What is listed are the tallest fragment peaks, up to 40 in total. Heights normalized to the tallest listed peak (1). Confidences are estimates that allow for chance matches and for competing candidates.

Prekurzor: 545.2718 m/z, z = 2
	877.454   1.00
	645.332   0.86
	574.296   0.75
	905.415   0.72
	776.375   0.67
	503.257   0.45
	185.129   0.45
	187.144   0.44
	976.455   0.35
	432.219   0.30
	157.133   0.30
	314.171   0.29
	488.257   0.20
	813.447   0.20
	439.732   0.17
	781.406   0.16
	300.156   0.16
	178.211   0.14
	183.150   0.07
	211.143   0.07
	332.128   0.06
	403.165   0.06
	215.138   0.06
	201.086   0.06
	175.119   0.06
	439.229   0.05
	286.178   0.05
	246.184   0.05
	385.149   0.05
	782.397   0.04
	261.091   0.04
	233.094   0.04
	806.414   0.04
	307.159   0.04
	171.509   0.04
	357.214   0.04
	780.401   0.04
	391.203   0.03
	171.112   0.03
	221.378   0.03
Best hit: LAEMAAAGAER
Confidence in the match: 99%
Competing matches: -
PTMs: none
Formula: C44H76N14O16S
Intensity explained: 64%
Bond coverage: 8 of 10
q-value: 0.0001
Precursor neutral mass: 1088.529 Da
Order not fixed by the main ion series: G8-E10
Labelled peaks: 645.33 [y7+], 574.30 [y6+], 905.42 [y9+], 776.38 [y8+], 503.26 [y5+], 185.13 [b2+], 976.46 [y10+], 432.22 [y4+], 157.13 [a2+], 314.17 [b3+], 332.13 [internal-AEM], 403.17 [internal-AEMA], 201.09 [internal-AE], 175.12 [y1+], 286.18 [a3+], 261.09 [internal-EM], 233.09 [internal-EM-CO]

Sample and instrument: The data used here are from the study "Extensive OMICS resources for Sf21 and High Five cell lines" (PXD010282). Species in the dataset: Spodoptera frugiperda and Trichoplusia ni. Sample conditions: strain: High Five; material: cells; extract: tryptic peptides, high pH reversed-phase prefractionated; method: MaxQuant Andromeda peak list, HCD FTMS. Digestion enzyme: trypsin. Processing: isotope clusters collapsed and converted to charge 1; other peaks left as measured.